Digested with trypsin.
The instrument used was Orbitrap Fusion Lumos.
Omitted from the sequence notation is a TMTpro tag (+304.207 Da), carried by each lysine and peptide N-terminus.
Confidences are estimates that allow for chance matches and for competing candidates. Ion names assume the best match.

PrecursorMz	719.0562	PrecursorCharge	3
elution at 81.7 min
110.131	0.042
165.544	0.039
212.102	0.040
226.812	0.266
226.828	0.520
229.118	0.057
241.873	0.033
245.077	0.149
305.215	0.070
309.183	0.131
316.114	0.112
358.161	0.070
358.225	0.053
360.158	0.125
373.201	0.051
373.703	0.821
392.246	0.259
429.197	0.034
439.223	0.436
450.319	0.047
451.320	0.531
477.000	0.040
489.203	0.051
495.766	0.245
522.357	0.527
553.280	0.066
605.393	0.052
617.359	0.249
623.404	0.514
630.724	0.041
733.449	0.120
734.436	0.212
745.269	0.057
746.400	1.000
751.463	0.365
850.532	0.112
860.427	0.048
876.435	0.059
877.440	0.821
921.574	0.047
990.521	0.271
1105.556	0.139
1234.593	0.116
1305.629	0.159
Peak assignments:
451.320,y1+ +K
522.357,y2+ +A
623.404,y3+ +T
751.463,y4+ +Q
850.532,y5+ +V
921.574,y6+ +A
392.246,b1+ +S
617.359,b3+ +PQ
746.400,b4+ +E
877.440,b5+ +M
990.521,b6+ +I
1105.556,b7+ +D
1234.593,b8+ +E
1305.629,b9+ +A
605.393,y3-H2O+
733.449,y4-H2O+
734.436,y4-NH3+
229.118,int. ID
245.077,int. DE
316.114,int. DEA
358.161,int. IDE
360.158,int. MID
429.197,int. IDEA
489.203,int. EMID
305.215,tag ion
Possible sequences:
- SPQEMIDEAVQTAK - 99%
Mods: only the fixed ones | Molecular formula: C80[13C]14H157N19[15N]4O31S | Calculated monoisotopic mass: 2154.1488 Da | Error: -0.9 ppm | Bonds covered: 12 of 13 | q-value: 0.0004 | Measured neutral mass: 2154.147 Da | Order not fixed by the main ion series: P2-Q3